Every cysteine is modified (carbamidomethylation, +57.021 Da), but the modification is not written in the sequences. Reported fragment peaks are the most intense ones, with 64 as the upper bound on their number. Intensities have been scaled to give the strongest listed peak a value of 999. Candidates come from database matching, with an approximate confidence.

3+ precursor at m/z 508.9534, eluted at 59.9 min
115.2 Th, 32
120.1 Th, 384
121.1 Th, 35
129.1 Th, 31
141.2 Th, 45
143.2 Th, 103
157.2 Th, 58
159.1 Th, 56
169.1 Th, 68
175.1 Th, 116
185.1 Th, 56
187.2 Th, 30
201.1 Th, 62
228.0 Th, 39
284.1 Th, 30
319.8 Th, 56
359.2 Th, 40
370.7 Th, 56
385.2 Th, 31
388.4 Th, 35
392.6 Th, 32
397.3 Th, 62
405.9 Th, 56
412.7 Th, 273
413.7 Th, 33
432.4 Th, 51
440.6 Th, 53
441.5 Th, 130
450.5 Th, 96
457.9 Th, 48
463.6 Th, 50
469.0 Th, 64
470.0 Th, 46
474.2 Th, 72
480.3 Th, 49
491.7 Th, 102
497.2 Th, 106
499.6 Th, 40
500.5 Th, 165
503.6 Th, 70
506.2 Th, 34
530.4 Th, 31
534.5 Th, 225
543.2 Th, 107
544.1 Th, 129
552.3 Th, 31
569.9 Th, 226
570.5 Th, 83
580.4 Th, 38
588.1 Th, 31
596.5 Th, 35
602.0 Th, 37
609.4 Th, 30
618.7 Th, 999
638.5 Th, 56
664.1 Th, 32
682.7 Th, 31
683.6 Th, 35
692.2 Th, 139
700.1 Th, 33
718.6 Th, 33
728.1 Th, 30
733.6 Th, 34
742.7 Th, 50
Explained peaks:
y1: 175.1
y5: 638.5
y8^2: 441.5
y9^2: 534.5
y10^2: 569.9
y11^2: 618.7
y11^3: 412.7
y12^2: 692.2
b2: 143.2
Imm-F: 120.1
Imm-W: 159.1
Candidate: AAFPAWAATPPLRR [0.99]
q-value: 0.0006 | Neutral mass: 1523.838 Da

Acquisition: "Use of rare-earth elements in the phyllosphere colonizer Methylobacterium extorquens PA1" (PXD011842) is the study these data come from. Origin (species): Methylorubrum extorquens PA1. Experimental condition: strain: PA1; material: bacterial cells; setting: in planta (Arabidopsis thaliana phyllosphere). enzyme=trypsin. Spectra were recorded on Orbitrap Fusion using HCD fragmentation. Fragment tolerance: 0.5 m/z.